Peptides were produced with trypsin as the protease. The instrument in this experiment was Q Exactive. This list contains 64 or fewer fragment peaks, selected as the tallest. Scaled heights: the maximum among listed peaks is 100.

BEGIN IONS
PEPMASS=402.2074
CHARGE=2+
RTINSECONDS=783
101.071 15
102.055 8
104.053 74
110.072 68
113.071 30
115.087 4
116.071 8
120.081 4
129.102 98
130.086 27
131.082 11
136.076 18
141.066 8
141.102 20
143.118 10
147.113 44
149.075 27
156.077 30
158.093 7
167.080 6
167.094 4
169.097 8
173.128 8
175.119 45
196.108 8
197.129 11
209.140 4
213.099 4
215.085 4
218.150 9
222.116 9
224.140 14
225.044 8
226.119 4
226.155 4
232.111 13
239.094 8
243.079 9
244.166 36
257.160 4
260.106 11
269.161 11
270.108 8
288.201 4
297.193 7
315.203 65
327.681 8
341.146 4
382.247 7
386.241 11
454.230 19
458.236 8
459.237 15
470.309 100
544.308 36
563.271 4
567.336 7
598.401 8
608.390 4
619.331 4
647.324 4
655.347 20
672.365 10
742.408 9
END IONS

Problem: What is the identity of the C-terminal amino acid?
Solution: K = lysine.

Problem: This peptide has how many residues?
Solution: 8 residues.

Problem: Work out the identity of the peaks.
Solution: 101.071 -> immonium Q, 104.053 -> immonium M, 129.102 -> y1-H2O, 130.086 -> y1-NH3, 147.113 -> y1, 218.150 -> y2, 232.111 -> a2, 243.079 -> b2-NH3, 260.106 -> b2, 297.193 -> y3-H2O, 315.203 -> y3, 327.681 -> y7-H2O++, 386.241 -> y4, 544.308 -> y6, 655.347 -> y7-NH3, 672.365 -> y7

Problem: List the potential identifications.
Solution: MQGTAPAK (0.99)

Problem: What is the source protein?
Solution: Methionine--tRNA ligase (metS, K9USA2), residues 536 to 543.